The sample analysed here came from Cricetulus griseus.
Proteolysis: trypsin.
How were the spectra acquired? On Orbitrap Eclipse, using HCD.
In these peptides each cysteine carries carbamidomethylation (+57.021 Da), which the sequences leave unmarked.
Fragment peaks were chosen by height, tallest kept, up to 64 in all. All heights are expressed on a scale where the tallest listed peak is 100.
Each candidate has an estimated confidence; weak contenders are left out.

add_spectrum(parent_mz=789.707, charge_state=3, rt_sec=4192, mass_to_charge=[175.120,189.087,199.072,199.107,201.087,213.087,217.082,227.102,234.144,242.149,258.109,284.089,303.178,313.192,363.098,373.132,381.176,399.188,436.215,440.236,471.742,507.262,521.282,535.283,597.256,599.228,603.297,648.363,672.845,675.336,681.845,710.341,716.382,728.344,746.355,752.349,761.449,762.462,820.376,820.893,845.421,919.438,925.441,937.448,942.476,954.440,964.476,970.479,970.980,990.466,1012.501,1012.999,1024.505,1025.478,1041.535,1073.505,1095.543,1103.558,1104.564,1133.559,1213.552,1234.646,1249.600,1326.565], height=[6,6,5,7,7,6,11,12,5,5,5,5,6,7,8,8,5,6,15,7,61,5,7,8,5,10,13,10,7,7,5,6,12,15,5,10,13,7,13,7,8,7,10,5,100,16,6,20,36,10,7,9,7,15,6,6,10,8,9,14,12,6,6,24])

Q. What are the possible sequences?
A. IPATEDTPEAEGDVPELYHQR, probability 0.99

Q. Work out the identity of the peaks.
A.
y7: 942.476
y7^2: 471.742
b13: 1326.565
b9: 954.440
b7: 728.344
b10: 1025.478
y4: 603.297
y5: 716.382
int. PE: 227.102
int. DT: 217.082
int. PEAEGD: 599.228
y7-17: 925.441
y6: 845.421
int. AEGD: 373.132
y8^2: 521.282
int. TP: 199.107
y3: 440.236
int. EA: 201.087
b7-18: 710.341
int. DT-28: 189.087
y2: 303.178
y8: 1041.535
y1: 175.120
int. PATE: 399.188
int. AEG: 258.109
int. DT-18: 199.072

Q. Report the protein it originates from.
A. KIF-binding protein (Kifbp, A0A3L7IP50), residues 282 to 302.

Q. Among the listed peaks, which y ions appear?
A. y1, y2, y3, y4, y5, y6, y7 and y8.

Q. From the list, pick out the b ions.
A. b7, b9, b10 and b13.